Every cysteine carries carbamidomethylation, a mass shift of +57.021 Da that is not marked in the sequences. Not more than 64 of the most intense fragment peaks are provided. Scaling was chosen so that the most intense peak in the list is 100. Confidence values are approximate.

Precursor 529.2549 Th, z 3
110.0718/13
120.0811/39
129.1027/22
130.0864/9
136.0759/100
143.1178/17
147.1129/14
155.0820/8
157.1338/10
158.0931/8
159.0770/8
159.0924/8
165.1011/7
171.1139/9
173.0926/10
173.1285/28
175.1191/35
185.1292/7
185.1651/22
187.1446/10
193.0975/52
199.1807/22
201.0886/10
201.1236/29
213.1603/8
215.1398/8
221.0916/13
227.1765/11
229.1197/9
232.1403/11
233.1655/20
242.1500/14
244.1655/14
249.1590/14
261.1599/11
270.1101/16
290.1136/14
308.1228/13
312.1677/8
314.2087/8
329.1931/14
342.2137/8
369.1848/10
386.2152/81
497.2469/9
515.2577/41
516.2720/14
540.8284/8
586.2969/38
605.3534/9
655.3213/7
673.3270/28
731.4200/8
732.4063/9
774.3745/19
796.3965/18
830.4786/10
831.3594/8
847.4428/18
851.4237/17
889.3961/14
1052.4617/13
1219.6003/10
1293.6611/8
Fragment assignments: y1 = 175.1191 | y2 = 232.1403 | y3 = 329.1931 | y3^2+ = 165.1011 | y4 = 386.2152 | y5 = 515.2577 | y6 = 586.2969 | y7 = 673.3270 | y8 = 774.3745 | y9 = 889.3961 | y10 = 1052.4617 | b2 = 221.0916 | b3 = 308.1228 | y1-17 = 158.0931 | y3-17 = 312.1677 | y4-17 = 369.1848 | y5-18 = 497.2469 | y7-18 = 655.3213 | b3-18 = 290.1136 | a2 = 193.0975 | int(GP) = 155.0820 | int(SA) = 159.0770 | int(AE-28) = 173.0926 | int(SL-28) = 173.1285 | int(LL-28) = 199.1807 | int(AE) = 201.0886 | int(SL) = 201.1236 | int(LL) = 227.1765 | int(SLL) = 314.2087 | Imm-Y = 136.0759
Best candidate: GYSLLYDTSAEGPGR - firm
Formula: C69H104N18O25
Calculated monoisotopic mass: 1584.7420 Da
Precursor error: +0.5 ppm
Explained intensity: 60%
Bond coverage: 12 of 14
Order not fixed by the main ion series: G1-Y2

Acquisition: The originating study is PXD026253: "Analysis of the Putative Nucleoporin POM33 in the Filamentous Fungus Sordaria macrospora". The specimen is from Sordaria macrospora. Conditions of this sample: material: mycelium; medium: biomalt maize medium (BMM), liquid; time: 3 days growth; extract: anti-TagRFP-T pulldown, in-gel tryptic digest. The proteins had been digested by trypsin. Instrument used: Q Exactive HF. The peak lists were processed by MaxQuant, which moves fragments of known charge to their 1+ m/z.